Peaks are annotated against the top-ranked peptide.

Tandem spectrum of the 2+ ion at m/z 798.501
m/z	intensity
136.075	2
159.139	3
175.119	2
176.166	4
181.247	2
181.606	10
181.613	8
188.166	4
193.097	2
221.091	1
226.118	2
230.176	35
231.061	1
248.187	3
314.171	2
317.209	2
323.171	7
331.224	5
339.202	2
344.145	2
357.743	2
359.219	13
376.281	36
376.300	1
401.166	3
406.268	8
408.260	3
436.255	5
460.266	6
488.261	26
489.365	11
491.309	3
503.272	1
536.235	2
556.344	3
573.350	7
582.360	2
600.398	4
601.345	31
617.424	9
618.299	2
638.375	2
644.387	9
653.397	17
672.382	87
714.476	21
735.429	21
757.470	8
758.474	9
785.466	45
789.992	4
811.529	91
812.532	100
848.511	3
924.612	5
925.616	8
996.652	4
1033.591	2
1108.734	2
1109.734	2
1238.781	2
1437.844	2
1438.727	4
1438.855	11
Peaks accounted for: {"376.281": "y1 +K[TMT6plex]", "489.365": "y2 +I", "617.424": "y3 +Q", "714.476": "y4 +P", "811.529": "y5 +P", "406.268": "y5^2", "924.612": "y6 +I", "1108.734": "y8 +LA", "359.219": "b1 +[TMT6plex]-E", "488.261": "b2 +E", "601.345": "b3 +L", "672.382": "b4 +A", "785.466": "b5 +I", "600.398": "y3-NH3", "331.224": "a1", "460.266": "a2", "573.350": "a3", "644.387": "a4", "757.470": "a5", "789.992": "prec-NH3^2", "226.118": "int(PQ)", "314.171": "int(ELA)", "1109.734": "y8 isotope"}
Proposed peptide: [TMT6plex]-EELAIPPQIK[TMT6plex] - confident
Modifications: a TMT 6/10/11-plex tag on the N-terminus and a TMT 6/10/11-plex tag on K10 | Theoretical neutral mass: 1594.9700 Da | Bonds covered: 9 of 9 | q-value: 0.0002 | Species: Escherichia coli | Order not shown by the fragments: none

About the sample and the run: The origin of the sample is Escherichia coli. Sample conditions: strain: DH5-alpha; material: cell lysate digest; medium: LB broth. Digestion protease: trypsin. Instrument: Orbitrap Fusion; fragmentation: HCD.